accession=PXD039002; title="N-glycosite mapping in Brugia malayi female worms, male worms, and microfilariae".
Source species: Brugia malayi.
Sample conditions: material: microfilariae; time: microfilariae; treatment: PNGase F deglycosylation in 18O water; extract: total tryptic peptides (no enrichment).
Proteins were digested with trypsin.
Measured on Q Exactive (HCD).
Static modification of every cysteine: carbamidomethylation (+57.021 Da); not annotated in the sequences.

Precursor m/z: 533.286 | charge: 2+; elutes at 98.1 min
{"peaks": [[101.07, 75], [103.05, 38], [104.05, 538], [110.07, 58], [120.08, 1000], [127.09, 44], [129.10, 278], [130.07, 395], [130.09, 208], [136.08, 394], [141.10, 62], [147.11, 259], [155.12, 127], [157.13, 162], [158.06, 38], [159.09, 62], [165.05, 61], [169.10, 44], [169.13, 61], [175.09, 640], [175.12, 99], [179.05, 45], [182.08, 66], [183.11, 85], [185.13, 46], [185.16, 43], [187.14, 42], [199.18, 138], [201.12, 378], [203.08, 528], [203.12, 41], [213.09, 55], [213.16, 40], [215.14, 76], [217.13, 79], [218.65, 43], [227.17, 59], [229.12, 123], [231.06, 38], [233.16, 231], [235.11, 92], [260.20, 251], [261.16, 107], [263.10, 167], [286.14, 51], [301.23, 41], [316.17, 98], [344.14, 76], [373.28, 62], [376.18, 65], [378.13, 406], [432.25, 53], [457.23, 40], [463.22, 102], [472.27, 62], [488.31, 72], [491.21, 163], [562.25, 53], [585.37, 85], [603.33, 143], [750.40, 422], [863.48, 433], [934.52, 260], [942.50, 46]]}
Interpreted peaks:
147.11 → y1
260.20 → y2
488.31 → y4
603.33 → y5
750.40 → y6
863.48 → y7
432.25 → y7^2
934.52 → y8
203.08 → b2
316.17 → b3
129.10 → y1-18
130.09 → y1-17
175.09 → a2
157.13 → internal AI-28
185.13 → internal AI
185.16 → internal VI-28
201.12 → internal EV-28
213.16 → internal VI
229.12 → internal EV
233.16 → internal IF-28
235.11 → internal FD-28
261.16 → internal IF
263.10 → internal FD
344.14 → internal DEV
376.18 → internal IFD
457.23 → internal DEVI
491.21 → internal FDEV
104.05 → imm(M)
120.08 → imm(F)
Suggested sequence: MAIFDEVIK (high, 99%)
Modified residues: none | Formula: C49H80N10O14S | Calculated monoisotopic mass: 1064.5576 Da | Intensity explained: 68% | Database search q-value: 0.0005 | Measured neutral mass: 1064.557 Da | Order taken from the database: E6-V7